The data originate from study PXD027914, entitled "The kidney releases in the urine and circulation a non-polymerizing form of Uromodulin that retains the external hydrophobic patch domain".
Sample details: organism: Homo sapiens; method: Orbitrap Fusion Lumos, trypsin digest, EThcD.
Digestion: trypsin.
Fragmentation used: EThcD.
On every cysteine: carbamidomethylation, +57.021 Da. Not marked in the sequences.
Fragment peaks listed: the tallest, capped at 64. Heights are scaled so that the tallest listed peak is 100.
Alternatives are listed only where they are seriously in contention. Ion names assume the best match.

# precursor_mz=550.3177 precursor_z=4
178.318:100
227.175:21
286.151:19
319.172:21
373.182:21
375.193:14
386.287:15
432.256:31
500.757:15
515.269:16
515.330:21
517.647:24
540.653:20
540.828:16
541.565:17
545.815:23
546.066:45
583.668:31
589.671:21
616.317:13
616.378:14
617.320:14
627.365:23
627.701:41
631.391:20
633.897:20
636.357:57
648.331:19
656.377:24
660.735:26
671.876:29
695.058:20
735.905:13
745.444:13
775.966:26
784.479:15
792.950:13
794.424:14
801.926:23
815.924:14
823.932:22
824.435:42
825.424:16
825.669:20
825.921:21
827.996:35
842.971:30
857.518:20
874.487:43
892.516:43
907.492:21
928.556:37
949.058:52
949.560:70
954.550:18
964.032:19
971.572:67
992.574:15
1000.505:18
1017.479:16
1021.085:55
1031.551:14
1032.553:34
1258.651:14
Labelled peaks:
- y3+, 319.17
- y7++, 375.19
- c3+, 386.29
- y4+, 432.26
- c4+, 515.33
- b14+++, 517.65
- prec-H2O++++, 545.82
- prec-NH3++++, 546.07
- b16+++, 589.67
- c5+, 616.38
- b17+++, 627.37
- b17+++ isotope, 627.70
- c11++, 633.90
- z12++, 636.36
- y6+, 648.33
- b18+++, 656.38
- z13++, 671.88
- z19+++, 695.06
- z14++, 735.91
- b14++, 775.97
- c14++, 784.48
- c15++, 828.00
- z16++, 842.97
- c7+, 857.52
- c16++, 892.52
- z17++, 907.49
- c8+, 928.56
- c17++, 949.06
- c17++ isotope, 949.56
- z18++, 964.03
- c18++, 992.57
- c19++, 1021.09
Proposed peptide: VRIETLQAKPLSITSELSGR
How sure: 99%
Other contenders: -
Modified residues: none; Chemical formula: C95H168N28O31; Mass error: -0.6 ppm; Bond coverage: 16 of 19; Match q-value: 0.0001; Precursor neutral mass: 2197.242 Da; Order not shown by the fragments: K9-L11, S12-I13